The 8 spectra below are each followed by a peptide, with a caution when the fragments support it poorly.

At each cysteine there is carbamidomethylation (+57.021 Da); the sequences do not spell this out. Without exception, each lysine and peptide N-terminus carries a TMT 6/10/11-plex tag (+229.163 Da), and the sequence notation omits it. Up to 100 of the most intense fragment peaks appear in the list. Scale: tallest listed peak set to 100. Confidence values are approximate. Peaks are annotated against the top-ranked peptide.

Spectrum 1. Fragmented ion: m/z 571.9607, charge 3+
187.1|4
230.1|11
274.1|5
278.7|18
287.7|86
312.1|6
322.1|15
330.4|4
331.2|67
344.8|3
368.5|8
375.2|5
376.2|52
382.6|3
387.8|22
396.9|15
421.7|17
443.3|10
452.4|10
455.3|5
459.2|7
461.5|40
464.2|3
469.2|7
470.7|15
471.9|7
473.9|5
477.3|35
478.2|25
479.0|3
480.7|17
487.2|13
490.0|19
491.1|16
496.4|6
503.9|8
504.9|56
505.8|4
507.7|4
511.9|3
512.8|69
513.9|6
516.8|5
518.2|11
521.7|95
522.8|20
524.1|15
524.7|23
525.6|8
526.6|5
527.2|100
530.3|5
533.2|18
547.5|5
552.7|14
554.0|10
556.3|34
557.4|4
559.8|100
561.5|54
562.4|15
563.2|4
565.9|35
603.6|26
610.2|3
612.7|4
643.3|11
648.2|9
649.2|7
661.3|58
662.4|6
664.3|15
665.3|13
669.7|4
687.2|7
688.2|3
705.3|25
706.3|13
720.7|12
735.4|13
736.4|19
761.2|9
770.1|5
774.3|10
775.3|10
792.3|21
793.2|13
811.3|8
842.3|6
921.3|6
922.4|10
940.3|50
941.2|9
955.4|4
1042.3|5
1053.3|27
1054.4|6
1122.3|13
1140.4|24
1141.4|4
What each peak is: 376.2 (y1), 477.3 (y2), 287.7 (y3 2+), 661.3 (y4), 331.2 (y4 2+), 774.3 (y5), 387.8 (y5 2+), 452.4 (y6 2+), 516.8 (y7 2+), 811.3 (b5), 940.3 (b6), 470.7 (b6 2+), 1053.3 (b7), 527.2 (b7 2+), 1140.4 (b8), 459.2 (y2-H2O), 443.3 (y6-H2O 2+), 664.3 (b4-H2O), 842.3 (b6-H3PO4), 421.7 (b6-H3PO4 2+), 955.4 (b7-H3PO4), 518.2 (b7-H2O 2+), 521.7 (b8-H3PO4 2+), 610.2 (b9-H2O 2+), 643.3 (y4-H2O or y10-H2O 2+), 565.9 (parent-H2O 3+), 662.4 (y4 iso1), 941.2 (b6 iso1), 1054.4 (b7 iso1), 1141.4 (b8 iso1)
Call: T[+79.9663]PSSEEISPTK (90%); TPS[+79.9663]SEEISPTK (10%)
PTMs: phosphorylation on T1
Error: -2.1 ppm
Observed mass: 1712.860 Da

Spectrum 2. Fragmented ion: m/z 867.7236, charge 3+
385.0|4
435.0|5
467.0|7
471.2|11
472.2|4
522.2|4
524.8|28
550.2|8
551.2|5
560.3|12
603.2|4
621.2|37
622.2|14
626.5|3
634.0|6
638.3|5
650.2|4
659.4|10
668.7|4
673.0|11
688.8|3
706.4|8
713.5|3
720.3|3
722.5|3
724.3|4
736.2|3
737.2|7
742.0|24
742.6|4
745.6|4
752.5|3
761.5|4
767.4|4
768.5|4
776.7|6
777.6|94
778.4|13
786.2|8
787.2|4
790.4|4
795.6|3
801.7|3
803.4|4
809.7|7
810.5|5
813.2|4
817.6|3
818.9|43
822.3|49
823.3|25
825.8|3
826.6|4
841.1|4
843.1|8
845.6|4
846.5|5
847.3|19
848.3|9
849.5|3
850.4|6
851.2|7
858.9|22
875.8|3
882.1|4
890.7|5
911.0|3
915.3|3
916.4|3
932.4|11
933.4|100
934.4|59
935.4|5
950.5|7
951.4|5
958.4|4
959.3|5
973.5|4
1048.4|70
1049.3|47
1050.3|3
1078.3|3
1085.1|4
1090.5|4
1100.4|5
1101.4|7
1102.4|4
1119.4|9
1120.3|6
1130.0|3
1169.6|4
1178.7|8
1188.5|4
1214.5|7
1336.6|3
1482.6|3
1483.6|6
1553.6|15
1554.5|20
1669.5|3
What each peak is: 471.2 (y5), 638.3 (y6), 822.3 (y8), 1048.4 (y10), 524.8 (y10 2+), 1119.4 (y11), 560.3 (y11 2+), 650.2 (b4), 933.4 (b7), 1188.5 (b10), 1482.6 (b12), 777.6 (b13 2+), 1178.7 (b21 2+), 621.2 (y6-NH3), 724.3 (y8-H3PO4), 1554.5 (y15-NH3), 915.3 (b7-H2O), 659.4 (b11-H2O 2+), 742.0 (b12 2+ or y14-H2O 2+), 1553.6 (b13 or y15-H2O), 472.2 (y5 iso1), 622.2 (y6-NH3 iso1), 823.3 (y8 iso1), 934.4 (b7 iso1), 1049.3 (y10 iso1), 1120.3 (y11 iso1)
Call: SAM[+15.9949]DSPVPASM[+15.9949]FAPEPSS[+79.9663]PGAAR (90%); SAM[+15.9949]DSPVPASM[+15.9949]FAPEPS[+79.9663]SPGAAR (5%)
PTMs: oxidation on M3, oxidation on M11 and phosphorylation on S18
Error: -0.0 ppm
Observed mass: 2600.149 Da

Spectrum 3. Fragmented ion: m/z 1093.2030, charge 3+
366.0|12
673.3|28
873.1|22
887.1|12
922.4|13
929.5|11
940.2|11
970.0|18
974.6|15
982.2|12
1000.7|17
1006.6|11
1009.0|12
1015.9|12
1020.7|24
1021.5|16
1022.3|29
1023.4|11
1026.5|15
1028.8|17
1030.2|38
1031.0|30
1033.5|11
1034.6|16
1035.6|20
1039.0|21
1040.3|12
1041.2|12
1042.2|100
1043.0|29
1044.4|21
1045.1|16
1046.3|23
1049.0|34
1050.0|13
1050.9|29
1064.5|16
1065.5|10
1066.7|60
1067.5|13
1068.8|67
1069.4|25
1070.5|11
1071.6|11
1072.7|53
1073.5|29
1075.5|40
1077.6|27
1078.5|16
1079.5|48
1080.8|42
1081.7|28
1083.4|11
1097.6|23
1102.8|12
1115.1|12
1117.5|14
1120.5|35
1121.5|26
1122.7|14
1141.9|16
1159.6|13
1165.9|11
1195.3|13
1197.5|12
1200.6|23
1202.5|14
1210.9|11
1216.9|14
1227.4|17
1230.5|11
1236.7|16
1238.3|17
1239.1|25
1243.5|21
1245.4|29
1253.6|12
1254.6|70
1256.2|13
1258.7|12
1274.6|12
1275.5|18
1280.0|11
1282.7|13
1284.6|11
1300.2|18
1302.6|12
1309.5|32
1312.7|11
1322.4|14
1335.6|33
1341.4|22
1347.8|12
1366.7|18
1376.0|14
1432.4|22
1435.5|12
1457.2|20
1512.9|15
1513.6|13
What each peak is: 1120.5 (y9), 1042.2 (y18 2+), 1141.9 (y20 2+), 1254.6 (y22 2+), 1067.5 (b8), 1022.3 (b17 2+), 1079.5 (b18 2+), 673.3 (b5-H3PO4), 1274.6 (b10-H2O), 873.1 (b15-H3PO4 2+), 929.5 (b16-H3PO4 2+), 1159.6 (b20-H3PO4 2+), 1309.5 (b23-H3PO4 2+), 1121.5 (y9 iso1)
Call: SLSSS[+79.9663]PQAQPPRPAELSDEEVAELFQR (50%); SLS[+79.9663]SSPQAQPPRPAELSDEEVAELFQR (15%); SLSS[+79.9663]SPQAQPPRPAELSDEEVAELFQR (10%); S[+79.9663]LSSSPQAQPPRPAELSDEEVAELFQR (10%)
Observed mass: 3276.587 Da

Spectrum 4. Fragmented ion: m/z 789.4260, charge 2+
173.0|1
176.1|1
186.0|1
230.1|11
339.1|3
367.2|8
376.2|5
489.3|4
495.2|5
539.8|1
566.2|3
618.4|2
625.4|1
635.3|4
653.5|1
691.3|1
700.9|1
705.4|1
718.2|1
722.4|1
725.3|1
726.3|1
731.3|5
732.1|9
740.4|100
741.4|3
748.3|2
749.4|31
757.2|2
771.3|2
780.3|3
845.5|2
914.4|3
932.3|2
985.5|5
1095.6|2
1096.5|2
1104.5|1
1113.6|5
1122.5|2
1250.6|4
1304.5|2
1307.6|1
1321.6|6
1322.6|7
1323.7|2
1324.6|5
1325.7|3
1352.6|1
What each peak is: 376.2 (y1), 489.3 (y2), 618.4 (y3), 845.5 (y5), 367.2 (b1), 495.2 (b2), 566.2 (b3), 914.4 (y6-H3PO4), 985.5 (y7-H3PO4), 1113.6 (y8-H3PO4), 635.3 (b4-H3PO4), 748.3 (b5-H3PO4), 1104.5 (b8-H3PO4), 339.1 (a1), 740.4 (parent-H3PO4 2+), 780.3 (parent-H2O 2+)
Call: HQAS[+79.9663]INELK (99%)
PTMs: phosphorylation on S4
Error: -0.4 ppm
Observed mass: 1576.837 Da

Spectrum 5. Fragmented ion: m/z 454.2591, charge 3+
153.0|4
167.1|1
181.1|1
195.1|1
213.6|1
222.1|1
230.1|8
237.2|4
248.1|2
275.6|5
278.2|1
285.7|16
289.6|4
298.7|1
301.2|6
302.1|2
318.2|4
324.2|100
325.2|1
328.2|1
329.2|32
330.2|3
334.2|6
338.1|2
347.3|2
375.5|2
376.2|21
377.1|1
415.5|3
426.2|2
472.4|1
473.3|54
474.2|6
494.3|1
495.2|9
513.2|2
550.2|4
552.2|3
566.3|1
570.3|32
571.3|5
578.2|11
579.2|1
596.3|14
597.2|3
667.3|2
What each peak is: 376.2 (y1), 473.3 (y2), 237.2 (y2 2+), 570.3 (y3), 285.7 (y3 2+), 334.2 (y4 2+), 329.2 (b1), 426.2 (b2), 513.2 (b3), 495.2 (b3-H2O), 596.3 (b4-H3PO4), 347.3 (b5-H3PO4 2+), 301.2 (a1), 377.1 (y1 iso1), 474.2 (y2 iso1), 571.3 (y3 iso1), 597.2 (b4-H3PO4 iso1)
Call: VPST[+79.9663]PPPK (80%); VPS[+79.9663]TPPPK (15%)
Observed mass: 1359.755 Da

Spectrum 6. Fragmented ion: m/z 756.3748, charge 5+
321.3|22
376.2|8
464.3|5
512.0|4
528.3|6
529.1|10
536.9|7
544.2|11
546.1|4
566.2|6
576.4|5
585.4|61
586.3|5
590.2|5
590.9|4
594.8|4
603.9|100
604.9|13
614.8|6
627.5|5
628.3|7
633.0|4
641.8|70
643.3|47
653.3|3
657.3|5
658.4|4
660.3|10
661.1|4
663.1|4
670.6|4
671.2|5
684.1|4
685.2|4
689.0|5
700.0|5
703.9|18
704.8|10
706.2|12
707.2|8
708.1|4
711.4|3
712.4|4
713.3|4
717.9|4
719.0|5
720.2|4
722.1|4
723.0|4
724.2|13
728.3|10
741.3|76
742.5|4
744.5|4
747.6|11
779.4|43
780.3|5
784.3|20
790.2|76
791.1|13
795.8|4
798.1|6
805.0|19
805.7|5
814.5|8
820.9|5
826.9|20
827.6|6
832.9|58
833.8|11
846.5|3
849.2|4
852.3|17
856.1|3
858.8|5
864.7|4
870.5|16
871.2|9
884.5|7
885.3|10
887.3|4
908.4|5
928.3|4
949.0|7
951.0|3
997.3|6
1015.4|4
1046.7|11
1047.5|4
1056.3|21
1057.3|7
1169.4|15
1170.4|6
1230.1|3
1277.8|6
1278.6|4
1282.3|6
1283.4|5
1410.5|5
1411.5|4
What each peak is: 376.2 (y1), 544.2 (y3), 321.3 (y4 2+), 603.9 (y9 2+), 660.3 (y10 2+), 703.9 (y11 2+), 805.0 (y13 2+), 741.3 (y18 3+), 790.2 (y19 3+), 832.9 (y20 3+), 870.5 (y21 3+), 684.1 (b4), 1056.3 (b7), 1169.4 (b8), 585.4 (b8 2+), 641.8 (b9 2+), 1410.5 (b10), 779.4 (b11 2+), 885.3 (y6 or y14 2+), 1057.3 (b7 iso1), 1170.4 (b8 iso1), 1411.5 (b10 iso1)
Call: AS[+79.9663]TDNEELLQFPLELCSDSLPSHPFPPAK (70%); AST[+79.9663]DNEELLQFPLELCSDSLPSHPFPPAK (30%)
Observed mass: 3776.838 Da

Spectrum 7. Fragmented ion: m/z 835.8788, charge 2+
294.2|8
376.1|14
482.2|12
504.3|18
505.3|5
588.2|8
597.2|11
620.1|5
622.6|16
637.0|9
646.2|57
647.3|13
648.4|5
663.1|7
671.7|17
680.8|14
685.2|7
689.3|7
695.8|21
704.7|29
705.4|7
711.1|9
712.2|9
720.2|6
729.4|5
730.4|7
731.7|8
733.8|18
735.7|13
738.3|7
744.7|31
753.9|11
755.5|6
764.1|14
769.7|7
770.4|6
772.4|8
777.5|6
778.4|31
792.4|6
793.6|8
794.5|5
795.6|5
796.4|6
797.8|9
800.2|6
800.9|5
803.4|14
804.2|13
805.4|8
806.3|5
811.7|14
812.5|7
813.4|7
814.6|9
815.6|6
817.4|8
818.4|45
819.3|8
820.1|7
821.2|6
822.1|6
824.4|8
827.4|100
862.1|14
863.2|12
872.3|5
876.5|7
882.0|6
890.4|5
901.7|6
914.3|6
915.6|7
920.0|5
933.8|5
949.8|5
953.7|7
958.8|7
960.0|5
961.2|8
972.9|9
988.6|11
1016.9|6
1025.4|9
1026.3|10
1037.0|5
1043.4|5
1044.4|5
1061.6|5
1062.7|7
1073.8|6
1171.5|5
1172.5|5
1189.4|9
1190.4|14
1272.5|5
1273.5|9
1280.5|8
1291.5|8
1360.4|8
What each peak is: 294.2 (y2), 482.2 (y4), 711.1 (y6), 1025.4 (y8), 646.2 (b4), 813.4 (b5), 1061.6 (b7), 1189.4 (b8), 1043.4 (b7-H2O), 1171.5 (b8-H2O), 1272.5 (b9-H2O), 1273.5 (b9-NH3), 827.4 (parent-H2O 2+), 647.3 (b4 iso1)
Call: SDTIS[+79.9663]FTQTSQF (55%); SDT[+79.9663]ISFTQTSQF (20%); S[+79.9663]DTISFTQTSQF (15%)
Observed mass: 1669.743 Da

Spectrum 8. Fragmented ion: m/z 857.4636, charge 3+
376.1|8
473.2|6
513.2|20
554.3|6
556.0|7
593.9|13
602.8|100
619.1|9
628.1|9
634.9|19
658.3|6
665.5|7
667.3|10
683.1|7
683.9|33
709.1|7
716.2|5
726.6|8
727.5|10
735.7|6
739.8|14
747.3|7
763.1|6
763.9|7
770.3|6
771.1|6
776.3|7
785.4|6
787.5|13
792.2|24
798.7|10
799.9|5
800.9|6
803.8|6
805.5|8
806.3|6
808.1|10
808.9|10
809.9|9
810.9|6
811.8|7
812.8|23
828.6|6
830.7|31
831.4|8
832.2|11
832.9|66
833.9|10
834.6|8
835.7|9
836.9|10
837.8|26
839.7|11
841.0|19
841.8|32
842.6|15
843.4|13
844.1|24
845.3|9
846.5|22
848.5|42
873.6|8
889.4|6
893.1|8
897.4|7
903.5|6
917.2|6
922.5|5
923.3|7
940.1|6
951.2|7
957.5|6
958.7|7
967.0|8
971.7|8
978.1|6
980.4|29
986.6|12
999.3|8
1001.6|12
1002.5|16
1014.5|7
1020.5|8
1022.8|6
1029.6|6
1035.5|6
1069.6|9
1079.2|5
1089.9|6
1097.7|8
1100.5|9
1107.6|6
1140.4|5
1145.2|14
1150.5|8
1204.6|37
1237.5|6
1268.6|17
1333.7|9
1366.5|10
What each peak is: 376.1 (y1), 513.2 (y2), 628.1 (y3), 727.5 (y4), 897.4 (y6), 1107.6 (y8), 1204.6 (y9), 602.8 (y9 2+), 1333.7 (y10), 667.3 (y10 2+), 785.4 (y12 2+), 841.8 (y13 2+), 967.0 (y15 2+), 1100.5 (b7), 1237.5 (b8), 619.1 (b8 2+), 1366.5 (b9), 683.9 (b9 2+), 837.8 (b12 2+), 922.5 (b14 2+), 1029.6 (b16 2+), 832.9 (y13-H2O 2+), 903.5 (b6-H3PO4), 1002.5 (b7-H3PO4), 1268.6 (b9-H3PO4), 634.9 (b9-H3PO4 2+), 873.6 (b14-H3PO4 2+), 980.4 (b16-H3PO4 2+)
Call: S[+79.9663]QLSYLVHEPPLAVVDHK (60%); SQLS[+79.9663]YLVHEPPLAVVDHK (40%)
Observed mass: 2569.369 Da

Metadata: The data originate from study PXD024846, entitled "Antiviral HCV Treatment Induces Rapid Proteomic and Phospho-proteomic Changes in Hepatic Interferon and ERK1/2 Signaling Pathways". Biological source: Homo sapiens. The instrument in this experiment was Orbitrap Fusion. Fragment m/z values are accurate only to about 0.5.